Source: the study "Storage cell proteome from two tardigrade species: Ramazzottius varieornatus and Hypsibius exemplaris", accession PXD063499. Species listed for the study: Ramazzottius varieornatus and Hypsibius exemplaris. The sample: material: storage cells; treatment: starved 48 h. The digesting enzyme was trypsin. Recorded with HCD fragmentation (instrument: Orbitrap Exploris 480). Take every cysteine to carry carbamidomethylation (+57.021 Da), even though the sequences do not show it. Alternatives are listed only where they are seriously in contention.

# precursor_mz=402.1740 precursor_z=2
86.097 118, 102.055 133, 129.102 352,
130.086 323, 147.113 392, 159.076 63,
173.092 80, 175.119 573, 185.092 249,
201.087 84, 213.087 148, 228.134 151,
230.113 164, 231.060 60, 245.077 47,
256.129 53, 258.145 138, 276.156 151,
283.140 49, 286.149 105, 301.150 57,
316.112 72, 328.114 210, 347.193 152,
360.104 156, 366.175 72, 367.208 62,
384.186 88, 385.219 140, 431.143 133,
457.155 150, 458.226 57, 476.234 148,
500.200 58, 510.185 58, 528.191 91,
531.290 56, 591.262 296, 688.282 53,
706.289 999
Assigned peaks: y1 147.113 | y2 276.156 | y3 347.193 | y4 476.234 | y5 591.262 | y6 706.289 | b2 213.087 | b3 328.114 | b4 457.155 | b5 528.191 | y1-H2O 129.102 | y1-NH3 130.086 | y2-H2O 258.145 | y4-H2O 458.226 | y6-H2O 688.282 | b5-H2O 510.185 | a2 185.092 | a5 500.200 | int EA-CO 173.092 | int EA 201.087 | int DD 231.060 | int DE 245.077 | int DEA 316.112 | int DDE 360.104 | int DDEA 431.143 | imm(E) 102.055
Best hit: PDDEAEK
ID confidence: 99%
Not ruled out: n/a
Molecular formula: C32H50N8O16 | Monoisotopic mass: 802.3345 Da | Mass error: -1.3 ppm | Protein: Hemerythrin-like domain-containing protein (RvY_05640-1, A0A1D1UVQ9) | Residues: 30-36 | Measured neutral mass: 802.333 Da